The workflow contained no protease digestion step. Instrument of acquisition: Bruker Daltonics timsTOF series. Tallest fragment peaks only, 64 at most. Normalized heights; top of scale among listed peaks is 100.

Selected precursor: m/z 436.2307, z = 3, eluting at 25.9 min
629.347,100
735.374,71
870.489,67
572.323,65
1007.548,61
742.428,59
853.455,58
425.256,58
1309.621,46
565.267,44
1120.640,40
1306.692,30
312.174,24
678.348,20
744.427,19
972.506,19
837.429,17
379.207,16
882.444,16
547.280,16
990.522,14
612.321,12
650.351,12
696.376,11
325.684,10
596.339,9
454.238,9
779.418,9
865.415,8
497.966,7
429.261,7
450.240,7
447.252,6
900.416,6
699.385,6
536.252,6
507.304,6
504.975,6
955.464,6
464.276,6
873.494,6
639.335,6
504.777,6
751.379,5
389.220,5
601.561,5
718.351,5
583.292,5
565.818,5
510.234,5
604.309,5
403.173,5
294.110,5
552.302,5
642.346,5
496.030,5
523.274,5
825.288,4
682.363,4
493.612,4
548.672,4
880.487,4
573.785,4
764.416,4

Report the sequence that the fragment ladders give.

Precursor m/z = 436.2307, charge = 3+, neutral mass = 1305.670 Da.

Reading from the C-terminal end, the y series starts at water plus a proton (19.018):
y2 312.174: +293.156 = possibly H + R (order not shown)
y3 425.256: +113.082 = L/I
y4 572.323: +147.067 = F
y5 629.347: +57.024 = G
y6 742.428: +113.081 = L/I
y7 870.489: +128.061 = Q
y8 1007.548: +137.059 = H
y9 1120.640: +113.092 = L/I
Interval from the last y ion to the full peptide (MH+): 186.04 = a stretch of undetermined residues

Reading from the N-terminal end, the b series starts at a proton (1.007):
b? 565.267: +564.260 = a stretch of undetermined residues
b? 678.348: +113.081 = L/I
b? 735.374: +57.026 = G
b? 882.444: +147.070 = F
MH+ less water exceeds the last b ion by 406.22, corresponding to a stretch of undetermined residues

That gives [gap 186.04]LHQLGFL[gap 293.156]; these steps do not settle the rest. Leu and Ile weigh the same, so both are written L.

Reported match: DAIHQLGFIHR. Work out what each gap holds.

DA weighs 186.064, for the gap of 186.04.
HR weighs 293.160, for the gap of 293.156.
Its calculated mass is 1305.694 Da, and the precursor gives 1305.670.

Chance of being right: 90%
Peak annotations: y2 = 312.174, y3 = 425.256, y4 = 572.323, y5 = 629.347, y6 = 742.428, y7 = 870.489, y8 = 1007.548, y9 = 1120.640, y10 2+ = 596.339, b5 = 565.267, b6 = 678.348, b7 = 735.374, b8 = 882.444, y5-NH3 = 612.321, y7-NH3 = 853.455, y8-NH3 = 990.522, y9-NH3 2+ = 552.302, b7-NH3 = 718.351, b8-NH3 = 865.415, a6 = 650.351, precursor = 1306.692, internal IHQ = 379.207, internal AIHQ = 450.240